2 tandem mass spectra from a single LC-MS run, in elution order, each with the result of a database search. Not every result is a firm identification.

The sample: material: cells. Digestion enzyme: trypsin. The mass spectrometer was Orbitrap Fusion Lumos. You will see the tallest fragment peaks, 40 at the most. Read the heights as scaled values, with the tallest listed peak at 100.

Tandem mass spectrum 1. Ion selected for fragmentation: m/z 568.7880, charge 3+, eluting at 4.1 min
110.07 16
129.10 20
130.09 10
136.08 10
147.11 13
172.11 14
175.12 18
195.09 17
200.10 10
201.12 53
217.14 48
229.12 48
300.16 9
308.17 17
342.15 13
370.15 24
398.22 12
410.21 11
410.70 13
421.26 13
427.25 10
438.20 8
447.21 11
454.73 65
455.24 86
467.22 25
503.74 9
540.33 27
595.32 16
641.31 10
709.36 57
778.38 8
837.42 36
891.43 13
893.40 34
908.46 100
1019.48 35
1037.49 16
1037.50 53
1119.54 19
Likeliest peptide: not identified

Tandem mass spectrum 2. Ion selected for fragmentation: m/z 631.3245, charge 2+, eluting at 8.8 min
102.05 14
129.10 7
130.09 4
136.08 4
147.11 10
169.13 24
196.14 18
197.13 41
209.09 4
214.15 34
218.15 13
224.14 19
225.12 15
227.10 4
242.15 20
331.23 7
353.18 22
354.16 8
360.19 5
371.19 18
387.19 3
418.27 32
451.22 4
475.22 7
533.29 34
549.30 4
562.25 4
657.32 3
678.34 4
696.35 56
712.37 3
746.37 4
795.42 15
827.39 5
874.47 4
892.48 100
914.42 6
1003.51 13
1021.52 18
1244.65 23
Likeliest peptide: unidentified